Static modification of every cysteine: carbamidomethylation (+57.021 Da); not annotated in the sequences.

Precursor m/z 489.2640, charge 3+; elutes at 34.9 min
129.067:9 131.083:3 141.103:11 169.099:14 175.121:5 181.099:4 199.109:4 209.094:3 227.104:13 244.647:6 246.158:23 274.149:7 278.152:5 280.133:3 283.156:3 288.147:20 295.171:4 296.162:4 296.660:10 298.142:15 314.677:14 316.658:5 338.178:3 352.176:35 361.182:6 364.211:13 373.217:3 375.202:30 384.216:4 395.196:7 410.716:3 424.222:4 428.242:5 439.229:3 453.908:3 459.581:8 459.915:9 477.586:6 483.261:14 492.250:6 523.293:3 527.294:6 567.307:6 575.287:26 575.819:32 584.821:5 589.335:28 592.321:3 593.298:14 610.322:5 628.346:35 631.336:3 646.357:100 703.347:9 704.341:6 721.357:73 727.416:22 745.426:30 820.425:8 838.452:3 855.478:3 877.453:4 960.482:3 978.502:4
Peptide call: APEPPTQVGTLEAR, probability 0.90; alternatively PAEPPTQVGTLEAR, probability 0.10
Monoisotopic mass: 1464.7573 Da | Mass error: +8.8 ppm | Backbone bonds with an ion: 12 of 13 | Protein: Transmembrane protein C16orf54 (C16orf54, Q6UWD8) | Location: 107-120 | Taxon: Homo sapiens | Measured neutral mass: 1464.770 Da
Matched peaks, taking the likeliest candidate:
mz,ion
646.357,y6+
721.357,b7+
628.346,y6-H2O+
575.819,y11-H2O++
745.426,y7+
375.202,y3+
589.335,y5+
575.287,b6-H2O+
246.158,y2+
727.416,y7-H2O+
298.142,b3+
483.261,p-H2O+++
169.099,b2+
593.298,b6+
314.677,y6-H2O++
227.104,internal PE
364.211,y7-H2O++
141.103,a2+
703.347,b7-H2O+
820.425,b8+
395.196,b4+
492.250,b5+
527.294,y10-H2O++
244.647,y4++
175.121,y1+
278.152,internal PPT-H2O
584.821,y11++
428.242,y8-H2O++
199.109,internal PT
877.453,b9+
181.099,internal PT-H2O
295.171,y5++
296.162,internal PPT
978.502,b10+
424.222,internal PPTQ
960.482,b10-H2O+
855.478,y8-H2O+
209.094,internal PE-H2O
523.293,internal PPTQV
373.217,y7++
280.133,b3-H2O+

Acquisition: The sample was taken from Homo sapiens. Digestion was done with trypsin. Precursor fragmentation: HCD.